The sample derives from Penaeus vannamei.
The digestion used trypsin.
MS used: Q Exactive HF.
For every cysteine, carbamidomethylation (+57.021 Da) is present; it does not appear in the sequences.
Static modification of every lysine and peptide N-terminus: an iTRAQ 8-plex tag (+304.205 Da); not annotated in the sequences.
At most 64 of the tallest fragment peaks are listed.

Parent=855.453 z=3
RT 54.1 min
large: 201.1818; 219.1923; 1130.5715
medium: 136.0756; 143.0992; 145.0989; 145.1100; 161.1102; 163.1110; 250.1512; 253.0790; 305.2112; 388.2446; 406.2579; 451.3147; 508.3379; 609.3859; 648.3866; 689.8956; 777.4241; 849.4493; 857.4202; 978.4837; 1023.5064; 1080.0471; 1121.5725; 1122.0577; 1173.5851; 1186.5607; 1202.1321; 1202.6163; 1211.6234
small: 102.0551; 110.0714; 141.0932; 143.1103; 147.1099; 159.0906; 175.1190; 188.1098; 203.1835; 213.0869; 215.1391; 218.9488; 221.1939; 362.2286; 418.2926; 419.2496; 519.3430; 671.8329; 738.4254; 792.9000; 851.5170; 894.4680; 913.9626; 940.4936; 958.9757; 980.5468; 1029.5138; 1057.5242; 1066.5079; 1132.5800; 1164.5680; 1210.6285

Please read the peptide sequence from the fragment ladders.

Precursor: m/z 855.453; charge: 3+; neutral mass: 2563.337 Da.

Here is the y series, read from the C-terminus and starting from water plus a proton (19.018):
y1 451.3147: +432.2969 = K(+304.21)
y2 508.3379: +57.0232 = G
y3 609.3859: +101.0480 = T
y4 738.4254: +129.0395 = E
y5 851.5170: +113.0916 = L/I
y6 980.5468: +129.0298 = E
Remainder from the last y ion to MH+: 1583.80 = an unresolved gap

b-ion series, N-terminus onward, starting at 1.007 (a proton):
b1 406.2579: +405.2506 = T with the terminal +304.21
b2 519.3430: +113.0851 = L/I
b3 648.3866: +129.0436 = E
b4 777.4241: +129.0375 = E
b5 940.4936: +163.0695 = Y
b7 1186.5607: +246.0671 = a gap (could be D + M, in either order)

Across the two ladders, b 1186.5607 to the complement of y 980.5468: 398.24 = an unresolved gap

Combined: TLEEY{246.0671}{398.24}ELETGK. These steps give only the mass of each gap. L = Leu or Ile.

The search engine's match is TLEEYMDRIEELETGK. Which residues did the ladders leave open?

Gap 246.0671 -> MD (246.067)
Gap 398.24 -> RIE (398.228)
Peptide mass: 2563.330 Da (calculated).

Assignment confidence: near certain, 99%
Peak assignments: y1 at 451.3147; parent-H2O³⁺ at 849.4493; y9²⁺ at 689.8956; imm(Y) at 136.0756; b1 at 406.2579; cleaved tag at 305.2112; y3 at 609.3859; b4 at 777.4241; y2 at 508.3379; b11²⁺ at 857.4202; b13²⁺ at 978.4837; b3 at 648.3866; y15²⁺ at 1080.0471; y14²⁺ at 1023.5064; b7 at 1186.5607; y4 at 738.4254; y5 at 851.5170; b10²⁺ at 792.9000; b2 at 519.3430; y13²⁺ at 958.9757; y12²⁺ at 894.4680; b8²⁺ at 671.8329; y6 at 980.5468; b5 at 940.4936; b12²⁺ at 913.9626; imm(E) at 102.0551; b15²⁺ at 1057.5242